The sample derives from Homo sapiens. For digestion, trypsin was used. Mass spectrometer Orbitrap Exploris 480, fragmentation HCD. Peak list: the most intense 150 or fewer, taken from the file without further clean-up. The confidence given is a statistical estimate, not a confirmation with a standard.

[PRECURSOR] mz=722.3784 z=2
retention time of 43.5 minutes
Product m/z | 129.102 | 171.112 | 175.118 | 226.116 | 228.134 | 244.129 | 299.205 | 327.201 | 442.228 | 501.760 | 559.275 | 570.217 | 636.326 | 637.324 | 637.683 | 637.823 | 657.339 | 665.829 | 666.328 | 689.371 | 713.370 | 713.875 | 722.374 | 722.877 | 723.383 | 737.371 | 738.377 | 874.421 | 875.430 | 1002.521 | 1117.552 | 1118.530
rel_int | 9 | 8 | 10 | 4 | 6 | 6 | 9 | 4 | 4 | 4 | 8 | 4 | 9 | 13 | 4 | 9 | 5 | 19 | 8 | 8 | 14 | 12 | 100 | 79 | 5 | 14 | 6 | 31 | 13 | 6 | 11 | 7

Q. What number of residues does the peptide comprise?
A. Residues: 12.

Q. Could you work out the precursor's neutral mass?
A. By the relation M = (m/z − 1.00728) × 2, M is 1442.742 Da.

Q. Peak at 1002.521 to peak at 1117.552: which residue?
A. Observed 115.031, residue mass 115.027, matched to aspartate (D).

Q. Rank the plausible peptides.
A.
#1 LGGVDKHTQFWR | near certain

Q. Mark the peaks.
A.
| m/z | ion |
|---|---|
| 175.118 | y(1) |
| 636.326 | y(4) |
| 737.371 | y(5) |
| 874.421 | y(6) |
| 1002.521 | y(7) |
| 501.760 | y(7)^2 |
| 1117.552 | y(8) |
| 559.275 | y(8)^2 |
| 637.324 | y(10)^2 |
| 665.829 | y(11)^2 |
| 171.112 | b(2) |
| 228.134 | b(3) |
| 327.201 | b(4) |
| 442.228 | b(5) |
| 689.371 | b(7)-18 |
| 299.205 | a(4) |
| 713.370 | parent-18^2 |
| 722.374 | parent^2 |
| 244.129 | int(DK) |
| 637.823 | y(10)^2 iso1 |
| 666.328 | y(11)^2 iso1 |
| 713.875 | parent-18^2 iso1 |
| 722.877 | parent^2 iso1 |
| 723.383 | parent^2 iso2 |
| 738.377 | y(5) iso1 |
| 875.430 | y(6) iso1 |

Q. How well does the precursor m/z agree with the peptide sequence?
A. The m/z should be 722.3782 in theory, so the error is +0.3 ppm.

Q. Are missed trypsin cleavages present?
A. 1 skipped, after K6.

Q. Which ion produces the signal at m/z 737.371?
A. The peak at m/z 737.371 is y(5): the last 5 residues (TQFWR), charge 1+.